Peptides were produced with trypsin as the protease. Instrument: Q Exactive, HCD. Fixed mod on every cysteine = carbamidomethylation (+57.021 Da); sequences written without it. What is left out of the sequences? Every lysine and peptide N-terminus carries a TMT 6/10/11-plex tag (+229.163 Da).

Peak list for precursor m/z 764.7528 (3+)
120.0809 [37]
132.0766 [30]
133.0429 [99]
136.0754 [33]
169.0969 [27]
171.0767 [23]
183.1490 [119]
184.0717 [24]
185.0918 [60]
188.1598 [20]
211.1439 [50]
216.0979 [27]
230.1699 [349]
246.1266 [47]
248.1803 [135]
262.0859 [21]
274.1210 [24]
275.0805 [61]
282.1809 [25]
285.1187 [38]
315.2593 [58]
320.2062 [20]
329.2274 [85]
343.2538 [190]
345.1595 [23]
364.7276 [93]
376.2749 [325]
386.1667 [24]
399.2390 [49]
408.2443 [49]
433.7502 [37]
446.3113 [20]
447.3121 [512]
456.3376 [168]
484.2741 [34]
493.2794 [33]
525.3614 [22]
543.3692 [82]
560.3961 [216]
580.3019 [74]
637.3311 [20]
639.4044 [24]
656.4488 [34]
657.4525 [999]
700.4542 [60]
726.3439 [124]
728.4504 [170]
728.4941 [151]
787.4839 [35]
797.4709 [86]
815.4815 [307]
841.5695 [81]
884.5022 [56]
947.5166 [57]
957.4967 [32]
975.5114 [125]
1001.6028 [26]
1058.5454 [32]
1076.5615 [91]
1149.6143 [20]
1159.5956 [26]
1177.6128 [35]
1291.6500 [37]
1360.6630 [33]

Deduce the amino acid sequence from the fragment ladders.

The 3+ precursor at m/z 764.7528 corresponds to a neutral mass of 2291.237 Da.

y series, C-terminal residue first, counted from water plus a proton (19.018):
y1 376.2749: +357.2571 = K(+229.16)
y2 447.3121: +71.0372 = A
y3 560.3961: +113.0840 = L/I
y4 657.4525: +97.0564 = P
y6 841.5695: +184.1170 = a gap, perhaps A + L/I
y7 1001.6028: +160.0333 = C(+57.02)
Last y ion to MH+: 1290.64 = residues left unassigned

b ladder, read from the N-terminal end, beginning with a proton (1.007):
b1 343.2538: +342.2465 = L/I with the terminal +229.16
b2 456.3376: +113.0838 = L/I
b3 543.3692: +87.0316 = S
b5 728.4504: +185.0812 = a gap, perhaps A + N, or G + Q
b6 815.4815: +87.0311 = S
b7 975.5114: +160.0299 = C(+57.02)
b8 1076.5615: +101.0501 = T
b9 1177.6128: +101.0513 = T
b10 1291.6500: +114.0372 = N

So far the sequence reads LLS<185.0812>SCTTNC<184.1170>PLAK, with masses in place of the unread parts. Leu and Ile weigh the same, so both are written L.

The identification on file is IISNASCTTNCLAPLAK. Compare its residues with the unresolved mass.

185.0812: NA, 185.080 by calculation
184.1170: LA, 184.121 by calculation
Total: 2291.238 Da calculated, 2291.237 Da from the precursor.

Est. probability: 99%
Peak annotations:
m/z 133.0429: imm(C(cam))
m/z 169.0969: internal-AP
m/z 183.1490: internal-PL-CO
m/z 211.1439: internal-PL
m/z 216.0979: internal-TN
m/z 230.1699: whole tag
m/z 246.1266: internal-CL-CO
m/z 262.0859: internal-CT
m/z 274.1210: internal-CL
m/z 275.0805: internal-NC
m/z 282.1809: internal-LAP
m/z 315.2593: a1
m/z 329.2274: y4²⁺
m/z 343.2538: b1
m/z 345.1595: internal-CLA
m/z 376.2749: y1
m/z 447.3121: y2
m/z 456.3376: b2
m/z 525.3614: b3-H2O
m/z 543.3692: b3
m/z 560.3961: y3
m/z 639.4044: b4-H2O
m/z 657.4525: y4
m/z 700.4542: a5
m/z 728.4504: b5
m/z 787.4839: a6
m/z 797.4709: b6-H2O
m/z 815.4815: b6
m/z 841.5695: y6
m/z 947.5166: a7
m/z 957.4967: b7-H2O
m/z 975.5114: b7
m/z 1001.6028: y7
m/z 1058.5454: b8-H2O
m/z 1076.5615: b8
m/z 1149.6143: a9
m/z 1159.5956: b9-H2O
m/z 1177.6128: b9
m/z 1291.6500: b10